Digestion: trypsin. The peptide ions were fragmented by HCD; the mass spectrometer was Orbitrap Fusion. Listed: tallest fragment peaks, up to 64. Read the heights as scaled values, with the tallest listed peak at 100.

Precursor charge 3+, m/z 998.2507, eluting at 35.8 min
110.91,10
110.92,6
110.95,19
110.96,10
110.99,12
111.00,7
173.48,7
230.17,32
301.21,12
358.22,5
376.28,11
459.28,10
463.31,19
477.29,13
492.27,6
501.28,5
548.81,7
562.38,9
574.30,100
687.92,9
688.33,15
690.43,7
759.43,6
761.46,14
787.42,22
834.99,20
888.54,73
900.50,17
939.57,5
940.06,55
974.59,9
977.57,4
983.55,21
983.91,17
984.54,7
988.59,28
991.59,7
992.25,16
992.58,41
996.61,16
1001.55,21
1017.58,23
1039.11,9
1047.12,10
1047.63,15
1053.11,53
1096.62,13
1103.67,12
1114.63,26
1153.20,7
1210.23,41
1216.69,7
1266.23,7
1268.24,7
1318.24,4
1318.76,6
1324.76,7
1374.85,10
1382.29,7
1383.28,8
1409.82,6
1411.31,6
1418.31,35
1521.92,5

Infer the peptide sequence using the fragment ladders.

Precursor neutral mass is 2991.730 Da (m/z 998.2507, charge state 3+).

With water plus a proton (19.018) as the starting point, the y ladder from the C-terminus reads:
y1 376.28: +357.26 = K(+229.16)
y2 463.31: +87.03 = S
y3 562.38: +99.07 = V
y4 690.43: +128.05 = Q
y6 888.54: +198.11 = a mass that would fit P + T
y7 1017.58: +129.04 = E
y8 1374.85: +357.27 = K(+229.16)
y9 1521.92: +147.07 = F
Whole peptide (MH+) minus the last y ion: 1470.82 = a gap, not read here

Beginning at a proton (1.007), read the b ions from the N-terminus:
b1 301.21: +300.20 = A with the terminal +229.16
b2 358.22: +57.01 = G
b3 459.28: +101.06 = T
b4 574.30: +115.02 = a mass that would fit D
b6 787.42: +213.12 = a mass that would fit G + R, or N + V
b7 900.50: +113.08 = L/I
b8 1001.55: +101.05 = T
b9 1114.63: +113.08 = L/I
b11 1324.76: +210.13 = a mass that would fit L/I + P

Given the precursor mass, the b ion at 1324.76 and the y ion at 1521.92 break bonds that are 147.06 apart: F

Putting the steps together: [+229.1629]-AGT[115.02][213.12]LTL[210.13]FFK[+229.1629]E[198.11]QVSK[+229.1629]. This is not a full sequence. L = Leu or Ile.

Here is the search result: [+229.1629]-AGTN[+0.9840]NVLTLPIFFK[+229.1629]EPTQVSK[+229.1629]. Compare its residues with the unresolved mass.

The gap of 115.02 is N[+0.9840], calculated 115.027.
The gap of 213.12 is NV, calculated 213.111.
The gap of 210.13 is PI, calculated 210.137.
The gap of 198.11 is PT, calculated 198.100.
Its calculated mass is 2991.725 Da, and the precursor gives 2991.730.

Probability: 98%
Fragment matches:
mz,ion
376.28,y1
463.31,y2
562.38,y3
690.43,y4
888.54,y6
1017.58,y7
1374.85,y8
687.92,y8²⁺
1521.92,y9
761.46,y9²⁺
834.99,y10²⁺
940.06,y12²⁺
996.61,y13²⁺
1047.12,y14²⁺
1103.67,y15²⁺
1153.20,y16²⁺
1210.23,y17²⁺
301.21,b1
358.22,b2
459.28,b3
574.30,b4
787.42,b6
900.50,b7
1001.55,b8
1114.63,b9
1324.76,b11
988.59,b14²⁺
1053.11,b15²⁺
983.55,b8-H2O
984.54,b8-NH3
1096.62,b9-H2O
759.43,a6
992.25,parent-H2O³⁺
992.58,parent-NH3³⁺
991.59,internal PIFFK[+229.1629]E
230.17,tag ion
1047.63,y14²⁺ isotope